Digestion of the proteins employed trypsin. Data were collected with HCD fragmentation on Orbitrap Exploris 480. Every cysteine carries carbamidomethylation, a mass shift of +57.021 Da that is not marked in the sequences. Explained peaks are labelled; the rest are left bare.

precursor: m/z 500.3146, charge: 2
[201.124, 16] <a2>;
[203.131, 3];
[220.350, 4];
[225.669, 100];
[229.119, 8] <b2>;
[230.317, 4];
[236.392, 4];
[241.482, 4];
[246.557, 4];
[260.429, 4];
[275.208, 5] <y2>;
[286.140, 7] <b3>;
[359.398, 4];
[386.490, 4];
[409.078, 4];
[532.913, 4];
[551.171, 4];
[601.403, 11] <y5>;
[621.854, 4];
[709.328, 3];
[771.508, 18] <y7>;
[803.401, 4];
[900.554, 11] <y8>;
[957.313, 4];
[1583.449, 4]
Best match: VEGINLVKK
Conf.: 0.99
PTMs: none | Molecular formula: C45H82N12O13 | Error: +2.2 ppm | Bonds covered: 5 of 8 | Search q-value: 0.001 | Termini: one end was not made by the enzyme | Stretches of unproven order: N5-V7